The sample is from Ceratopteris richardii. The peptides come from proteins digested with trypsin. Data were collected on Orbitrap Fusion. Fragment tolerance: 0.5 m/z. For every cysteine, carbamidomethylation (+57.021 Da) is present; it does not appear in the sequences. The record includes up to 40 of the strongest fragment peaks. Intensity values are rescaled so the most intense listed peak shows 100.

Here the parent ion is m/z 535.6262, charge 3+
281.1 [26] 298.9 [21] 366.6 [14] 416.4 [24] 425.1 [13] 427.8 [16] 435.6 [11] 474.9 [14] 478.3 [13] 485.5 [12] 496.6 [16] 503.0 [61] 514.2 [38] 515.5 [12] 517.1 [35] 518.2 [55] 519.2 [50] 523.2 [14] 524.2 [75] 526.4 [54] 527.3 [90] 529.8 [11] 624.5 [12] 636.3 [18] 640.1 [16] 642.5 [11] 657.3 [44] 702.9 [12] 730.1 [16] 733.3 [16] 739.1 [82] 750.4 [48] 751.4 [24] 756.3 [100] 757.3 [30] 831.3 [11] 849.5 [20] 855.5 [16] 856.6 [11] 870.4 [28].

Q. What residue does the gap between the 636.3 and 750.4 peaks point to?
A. Delta = 114.1; match: asparagine (N) (residue mass 114.0).

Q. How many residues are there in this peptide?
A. Residue count: 14.

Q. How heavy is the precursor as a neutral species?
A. The neutral mass is 1603.857 Da, from (m/z − 1.00728) × 3.

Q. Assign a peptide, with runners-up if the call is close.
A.
- KNDEGLVVNTYKPK - 99%

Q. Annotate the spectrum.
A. 474.9 (y(8)(2+)), 485.5 (b(9)(2+)), 529.8 (prec-H2O(3+)), 624.5 (y(11)(2+)), 636.3 (y(5)), 657.3 (b(6)), 730.1 (b(13)(2+) or y(13)-H2O(2+)), 733.3 (y(6)-NH3), 739.1 (y(13)(2+)), 750.4 (y(6)), 751.4 (y(6) iso1), 756.3 (b(7)), 757.3 (b(7) iso1), 849.5 (y(7)), 855.5 (b(8))

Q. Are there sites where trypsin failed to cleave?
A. Yes, 1; the enzyme did not cut after K1.

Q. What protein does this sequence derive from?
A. Ferredoxin--NADP reductase, chloroplastic (KP509_32G074200, A0A8T2QW06), residues 86 to 99.

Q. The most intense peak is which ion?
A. Assignment for m/z 756.3: b(7), i.e. the first 7 residues (KNDEGLV), charge 1+.